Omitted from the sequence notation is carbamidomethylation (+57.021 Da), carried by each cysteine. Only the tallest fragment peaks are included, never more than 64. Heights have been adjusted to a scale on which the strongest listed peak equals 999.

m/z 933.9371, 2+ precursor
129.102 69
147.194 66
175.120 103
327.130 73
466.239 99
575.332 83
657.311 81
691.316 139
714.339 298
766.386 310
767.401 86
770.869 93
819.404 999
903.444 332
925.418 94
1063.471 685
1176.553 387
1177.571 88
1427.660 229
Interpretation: NDPLGGHICHGGSVGFSR, 99%
Elemental formula: C78H119N27O25S; Explained intensity: 93%; Bonds covered: 10 of 17; Protein match: Aldose 1-epimerase (DPMN_086920, A0A9D4KT75); Protein positions: 101-118; Protein's organism: Dreissena polymorpha; Observed mass: 1865.860 Da; Order not fixed by the main ion series: N1-D2, G11-V14, G15-S17
Peak labels:
129.102 69 unassigned
147.194 66 unassigned
175.120 103 y1
327.130 73 b3
466.239 99 y4
575.332 83 int PLGGHI
657.311 81 y12^2
691.316 139 b7
714.339 298 y14^2
766.386 310 y8
767.401 86 unassigned
770.869 93 y15^2
819.404 999 y16^2
903.444 332 y9
925.418 94 p-NH3^2
1063.471 685 y10
1176.553 387 y11
1177.571 88 unassigned
1427.660 229 y14

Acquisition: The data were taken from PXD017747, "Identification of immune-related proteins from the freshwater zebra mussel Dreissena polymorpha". The sample analysed here came from Dreissena polymorpha. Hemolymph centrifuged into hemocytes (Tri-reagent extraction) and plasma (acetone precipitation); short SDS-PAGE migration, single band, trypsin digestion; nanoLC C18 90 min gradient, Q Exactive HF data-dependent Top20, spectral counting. Protein cleavage by trypsin. The mass spectrometer used for acquisition was Q Exactive HF.